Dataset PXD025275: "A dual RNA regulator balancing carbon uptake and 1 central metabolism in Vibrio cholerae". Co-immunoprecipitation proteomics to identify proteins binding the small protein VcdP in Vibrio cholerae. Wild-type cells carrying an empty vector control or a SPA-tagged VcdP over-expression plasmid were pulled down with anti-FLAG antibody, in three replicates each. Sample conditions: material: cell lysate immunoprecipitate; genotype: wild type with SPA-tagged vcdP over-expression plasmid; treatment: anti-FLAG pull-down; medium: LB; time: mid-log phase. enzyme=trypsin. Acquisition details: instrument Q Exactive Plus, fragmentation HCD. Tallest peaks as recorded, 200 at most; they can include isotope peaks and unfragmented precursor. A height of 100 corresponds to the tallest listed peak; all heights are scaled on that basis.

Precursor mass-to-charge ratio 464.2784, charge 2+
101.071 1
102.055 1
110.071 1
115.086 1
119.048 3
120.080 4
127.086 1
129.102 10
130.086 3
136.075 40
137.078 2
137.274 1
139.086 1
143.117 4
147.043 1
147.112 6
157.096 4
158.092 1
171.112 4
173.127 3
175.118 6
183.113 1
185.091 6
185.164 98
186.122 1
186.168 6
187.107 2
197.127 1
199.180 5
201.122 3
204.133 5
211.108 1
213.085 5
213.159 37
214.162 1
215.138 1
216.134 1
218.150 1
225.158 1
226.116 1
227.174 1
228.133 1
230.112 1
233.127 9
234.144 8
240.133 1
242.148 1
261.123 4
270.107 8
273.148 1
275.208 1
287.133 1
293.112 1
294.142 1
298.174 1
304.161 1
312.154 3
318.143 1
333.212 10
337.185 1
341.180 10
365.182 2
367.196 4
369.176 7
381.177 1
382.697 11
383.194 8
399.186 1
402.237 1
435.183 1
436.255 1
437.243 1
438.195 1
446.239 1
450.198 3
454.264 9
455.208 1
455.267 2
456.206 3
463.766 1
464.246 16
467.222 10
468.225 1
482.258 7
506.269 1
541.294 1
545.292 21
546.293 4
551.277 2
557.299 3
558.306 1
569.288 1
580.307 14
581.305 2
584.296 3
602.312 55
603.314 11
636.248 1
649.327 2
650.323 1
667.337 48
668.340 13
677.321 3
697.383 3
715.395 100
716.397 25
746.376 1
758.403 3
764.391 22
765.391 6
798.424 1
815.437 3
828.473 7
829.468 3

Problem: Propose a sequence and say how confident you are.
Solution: VIIGPDVSK - near certain

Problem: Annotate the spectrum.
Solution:
  129.102 y1-H2O
  130.086 y1-NH3
  143.117 int. IG-CO
  147.112 y1
  171.112 int. IG
  185.091 int. PD-CO
  185.164 a2
  186.168 a2 isotope
  187.107 int. VS
  199.180 int. II-CO
  213.085 int. PD
  213.159 b2
  214.162 b2 isotope
  216.134 y2-H2O
  227.174 int. II
  234.144 y2
  270.107 int. GPD
  273.148 y5++
  312.154 int. PDV
  333.212 y3
  369.176 int. GPDV
  399.186 int. PDVS
  545.292 y5
  546.293 y5 isotope
  584.296 y6-H2O
  602.312 y6
  603.314 y6 isotope
  697.383 y7-H2O
  715.395 y7
  716.397 y7 isotope
  828.473 y8

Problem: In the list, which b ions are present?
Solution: b2.

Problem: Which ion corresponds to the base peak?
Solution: The peak at m/z 715.395 belongs to y7, i.e. the last 7 residues (IGPDVSK), charge 1+.

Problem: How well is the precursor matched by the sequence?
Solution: Error in ppm: -1.5 (calculated m/z 464.2791).

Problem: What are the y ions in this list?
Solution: y1, y2, y3, y5, y6, y7 and y8.